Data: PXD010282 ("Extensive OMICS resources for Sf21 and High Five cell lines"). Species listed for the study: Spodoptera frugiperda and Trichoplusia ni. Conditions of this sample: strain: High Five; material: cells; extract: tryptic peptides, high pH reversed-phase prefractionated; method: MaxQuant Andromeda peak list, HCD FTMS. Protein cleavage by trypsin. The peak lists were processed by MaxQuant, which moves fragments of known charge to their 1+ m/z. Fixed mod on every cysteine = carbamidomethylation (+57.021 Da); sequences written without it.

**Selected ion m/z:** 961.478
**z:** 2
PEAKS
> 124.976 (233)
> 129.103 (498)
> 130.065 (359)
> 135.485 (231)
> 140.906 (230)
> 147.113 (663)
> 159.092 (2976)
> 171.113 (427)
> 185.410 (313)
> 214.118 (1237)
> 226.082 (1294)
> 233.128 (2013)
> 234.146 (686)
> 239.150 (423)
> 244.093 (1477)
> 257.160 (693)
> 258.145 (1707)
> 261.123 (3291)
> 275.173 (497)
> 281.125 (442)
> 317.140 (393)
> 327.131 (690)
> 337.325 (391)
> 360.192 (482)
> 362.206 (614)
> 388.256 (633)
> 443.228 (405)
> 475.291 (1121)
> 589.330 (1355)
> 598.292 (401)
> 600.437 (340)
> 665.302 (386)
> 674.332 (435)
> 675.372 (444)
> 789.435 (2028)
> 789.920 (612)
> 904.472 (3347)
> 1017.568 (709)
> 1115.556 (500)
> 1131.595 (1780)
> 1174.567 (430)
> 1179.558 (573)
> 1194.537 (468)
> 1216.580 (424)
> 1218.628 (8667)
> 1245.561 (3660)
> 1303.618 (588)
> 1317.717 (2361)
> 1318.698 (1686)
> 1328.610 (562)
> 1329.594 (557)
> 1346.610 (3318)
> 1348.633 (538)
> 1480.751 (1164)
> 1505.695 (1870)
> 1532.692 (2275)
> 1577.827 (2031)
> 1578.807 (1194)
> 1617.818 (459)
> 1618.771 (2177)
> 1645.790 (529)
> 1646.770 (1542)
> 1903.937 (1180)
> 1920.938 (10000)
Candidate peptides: {"ENTPYVSNIDSLNLQSK": 0.99}
Modifications: none
Matched intensity: 37%
Cleavages seen: 14 of 16
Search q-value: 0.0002
Taxon: Trichoplusia ni
Measured neutral mass: 1920.941 Da
Ions assigned:
147.11	y1
234.15	y2
362.21	y3
475.29	y4
589.33	y5
789.44	y7
904.47	y8
1017.57	y9
1131.60	y10
1218.63	y11
1317.72	y12
1480.75	y13
1577.83	y14
244.09	b2
129.10	y1-H2O
226.08	b2-H2O
327.13	b3-H2O
317.14	a3
360.19	internal PYV
443.23	internal NLQS